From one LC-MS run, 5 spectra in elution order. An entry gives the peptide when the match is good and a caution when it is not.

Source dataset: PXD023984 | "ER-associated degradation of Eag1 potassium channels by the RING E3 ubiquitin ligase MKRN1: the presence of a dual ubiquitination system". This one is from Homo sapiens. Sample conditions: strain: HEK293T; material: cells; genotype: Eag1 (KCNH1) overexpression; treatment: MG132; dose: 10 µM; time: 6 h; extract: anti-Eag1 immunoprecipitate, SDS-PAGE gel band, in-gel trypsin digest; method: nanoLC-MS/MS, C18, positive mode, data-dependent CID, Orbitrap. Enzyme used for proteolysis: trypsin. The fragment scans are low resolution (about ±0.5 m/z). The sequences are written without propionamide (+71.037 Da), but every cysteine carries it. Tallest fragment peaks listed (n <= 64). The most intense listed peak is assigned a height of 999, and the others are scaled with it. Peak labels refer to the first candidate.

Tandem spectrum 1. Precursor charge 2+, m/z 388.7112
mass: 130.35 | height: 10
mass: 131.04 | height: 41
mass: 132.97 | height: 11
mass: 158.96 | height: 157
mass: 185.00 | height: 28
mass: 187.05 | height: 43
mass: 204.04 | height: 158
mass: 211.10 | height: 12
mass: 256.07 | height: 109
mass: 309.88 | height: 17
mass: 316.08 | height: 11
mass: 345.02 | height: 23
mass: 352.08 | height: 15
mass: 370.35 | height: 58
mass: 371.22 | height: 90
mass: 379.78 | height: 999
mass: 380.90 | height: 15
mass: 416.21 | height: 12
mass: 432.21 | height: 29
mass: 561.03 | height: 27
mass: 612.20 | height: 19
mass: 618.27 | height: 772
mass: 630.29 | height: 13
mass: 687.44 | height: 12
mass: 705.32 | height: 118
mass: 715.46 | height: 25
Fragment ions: a2 = 131.04; b2 = 158.96; b4 = 345.02; precursor-H2O 2+ = 379.78; y4 = 432.21; y5 = 561.03; y6 = 618.27; y7 = 705.32
Peptide call: ASGEATLK [99%]
Mods: none; Calculated monoisotopic mass: 775.4076 Da; Intensity explained: 77%; Backbone bonds with an ion: 4 of 7; Protein's organism: Homo sapiens

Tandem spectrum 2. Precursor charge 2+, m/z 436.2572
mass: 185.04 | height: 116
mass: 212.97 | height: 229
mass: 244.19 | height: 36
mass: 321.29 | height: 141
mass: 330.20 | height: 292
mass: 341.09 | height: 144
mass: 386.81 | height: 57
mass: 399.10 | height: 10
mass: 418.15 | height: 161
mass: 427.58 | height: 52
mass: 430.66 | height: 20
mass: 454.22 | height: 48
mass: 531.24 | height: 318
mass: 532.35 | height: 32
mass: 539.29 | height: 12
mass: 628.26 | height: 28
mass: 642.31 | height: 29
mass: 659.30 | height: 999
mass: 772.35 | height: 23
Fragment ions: a2 = 185.04; b2 = 212.97; y2 = 244.19; y5 2+ = 330.20; b3 = 341.09; y6 2+ = 386.81; y3 = 418.15; b4 = 454.22; y4 = 531.24; y4 isotope = 532.35; b5 = 628.26; y5-NH3 = 642.31; y5 = 659.30; y6 = 772.35
Peptide call: VLQICPK [99%]
Mods: only the fixed ones; Calculated monoisotopic mass: 870.4997 Da; Intensity explained: 91%; Backbone bonds with an ion: 5 of 6; Protein's organism: Homo sapiens

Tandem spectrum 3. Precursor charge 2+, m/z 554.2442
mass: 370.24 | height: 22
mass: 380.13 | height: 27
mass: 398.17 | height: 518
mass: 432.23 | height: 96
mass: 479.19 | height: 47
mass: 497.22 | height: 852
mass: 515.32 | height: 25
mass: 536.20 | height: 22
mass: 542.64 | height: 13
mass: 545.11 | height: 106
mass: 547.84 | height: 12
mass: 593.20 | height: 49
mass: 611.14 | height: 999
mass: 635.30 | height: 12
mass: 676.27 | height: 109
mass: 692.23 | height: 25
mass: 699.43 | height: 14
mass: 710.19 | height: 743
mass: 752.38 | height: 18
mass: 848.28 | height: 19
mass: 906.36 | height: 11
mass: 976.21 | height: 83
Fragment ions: none
Peptide call: unknown

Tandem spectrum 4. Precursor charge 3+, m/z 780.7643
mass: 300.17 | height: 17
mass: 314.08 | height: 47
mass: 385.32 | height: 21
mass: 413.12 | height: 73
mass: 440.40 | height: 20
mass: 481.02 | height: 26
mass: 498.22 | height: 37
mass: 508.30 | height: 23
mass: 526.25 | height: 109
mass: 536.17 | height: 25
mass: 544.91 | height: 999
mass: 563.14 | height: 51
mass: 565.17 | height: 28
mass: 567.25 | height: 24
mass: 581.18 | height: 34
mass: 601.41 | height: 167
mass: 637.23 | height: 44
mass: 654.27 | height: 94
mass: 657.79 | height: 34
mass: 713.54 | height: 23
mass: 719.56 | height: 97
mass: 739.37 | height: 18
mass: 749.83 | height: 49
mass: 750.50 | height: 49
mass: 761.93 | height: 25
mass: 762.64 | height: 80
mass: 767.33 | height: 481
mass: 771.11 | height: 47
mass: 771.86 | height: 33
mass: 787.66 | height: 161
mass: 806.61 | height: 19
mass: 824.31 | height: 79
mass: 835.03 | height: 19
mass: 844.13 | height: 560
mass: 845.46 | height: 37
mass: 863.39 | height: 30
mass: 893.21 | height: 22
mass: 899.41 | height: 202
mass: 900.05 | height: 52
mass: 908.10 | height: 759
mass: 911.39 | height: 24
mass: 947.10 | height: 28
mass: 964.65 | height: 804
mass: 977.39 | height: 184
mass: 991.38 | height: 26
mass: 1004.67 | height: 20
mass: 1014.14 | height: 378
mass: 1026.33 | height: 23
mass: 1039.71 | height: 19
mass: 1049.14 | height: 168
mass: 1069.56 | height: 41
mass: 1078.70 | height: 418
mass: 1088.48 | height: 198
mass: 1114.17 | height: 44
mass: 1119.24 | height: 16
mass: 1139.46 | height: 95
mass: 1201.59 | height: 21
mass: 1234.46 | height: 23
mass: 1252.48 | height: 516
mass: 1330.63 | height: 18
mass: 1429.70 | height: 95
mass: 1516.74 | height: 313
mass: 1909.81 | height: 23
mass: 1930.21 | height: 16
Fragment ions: b3 = 314.08; b4 = 413.12; a5 = 498.22; b5-H2O = 508.30; b5 = 526.25; y9 2+ = 544.91; y10 2+ = 601.41; b6-NH3 = 637.23; b6 = 654.27; y11 2+ = 657.79; y19 3+ = 719.56; y13-H2O 2+ = 749.83; b7 = 767.33; y14 2+ = 787.66; b8 = 824.31; y15 2+ = 844.13; y7-H2O = 845.46; y7 = 863.39; y16-NH3 2+ or y16-H2O 2+ = 899.41; y16 2+ = 908.10; b9 = 911.39; y17 2+ = 964.65; y8 = 991.38; y18 2+ = 1014.14; b10 = 1026.33; b19 2+ = 1049.14; y19-H2O 2+ = 1069.56; y19 2+ = 1078.70; y9 = 1088.48; y20 2+ = 1114.17; b11 = 1139.46; y10 = 1201.59; b12 = 1252.48; y12 = 1429.70; y13 = 1516.74
Peptide call: LAEVLQLGSDILPQYKQEAPK [99%]
Mods: none; Calculated monoisotopic mass: 2339.2737 Da; Intensity explained: 88%; Backbone bonds with an ion: 15 of 20

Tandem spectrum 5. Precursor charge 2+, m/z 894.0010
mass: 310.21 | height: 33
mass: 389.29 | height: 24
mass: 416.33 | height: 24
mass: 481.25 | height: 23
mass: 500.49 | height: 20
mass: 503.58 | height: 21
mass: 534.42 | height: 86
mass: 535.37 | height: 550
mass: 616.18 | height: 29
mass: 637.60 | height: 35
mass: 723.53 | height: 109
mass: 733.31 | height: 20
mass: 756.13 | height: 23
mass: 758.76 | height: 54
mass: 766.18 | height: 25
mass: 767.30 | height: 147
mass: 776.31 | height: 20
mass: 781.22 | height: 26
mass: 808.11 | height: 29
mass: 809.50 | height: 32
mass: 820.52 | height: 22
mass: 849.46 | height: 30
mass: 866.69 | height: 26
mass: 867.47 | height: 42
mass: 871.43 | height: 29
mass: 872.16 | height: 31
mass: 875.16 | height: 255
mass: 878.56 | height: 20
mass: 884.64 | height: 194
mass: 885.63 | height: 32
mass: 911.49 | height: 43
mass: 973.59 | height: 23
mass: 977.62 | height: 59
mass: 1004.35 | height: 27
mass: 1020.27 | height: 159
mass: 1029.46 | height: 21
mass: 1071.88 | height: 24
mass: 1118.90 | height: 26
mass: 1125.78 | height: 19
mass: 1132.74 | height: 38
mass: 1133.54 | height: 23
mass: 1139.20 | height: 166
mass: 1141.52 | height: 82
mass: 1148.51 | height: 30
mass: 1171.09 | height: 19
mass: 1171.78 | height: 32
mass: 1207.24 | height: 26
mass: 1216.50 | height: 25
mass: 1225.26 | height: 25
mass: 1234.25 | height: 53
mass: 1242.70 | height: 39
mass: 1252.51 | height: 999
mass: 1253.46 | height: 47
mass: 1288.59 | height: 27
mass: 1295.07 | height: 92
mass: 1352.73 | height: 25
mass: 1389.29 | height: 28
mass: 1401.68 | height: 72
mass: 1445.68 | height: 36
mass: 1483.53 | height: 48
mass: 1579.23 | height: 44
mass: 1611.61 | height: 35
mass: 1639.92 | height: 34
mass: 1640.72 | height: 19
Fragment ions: y2 = 310.21; y4 = 535.37; b7 = 767.30; precursor-H2O 2+ = 884.64; b9 = 911.49; y9 = 1020.27; b11 = 1139.20; b12 = 1252.51; b12 isotope = 1253.46
Peptide call: LAEVLQLGSDILPQYK [90%]
Mods: none; Calculated monoisotopic mass: 1785.9877 Da; Intensity explained: 52%; Backbone bonds with an ion: 5 of 15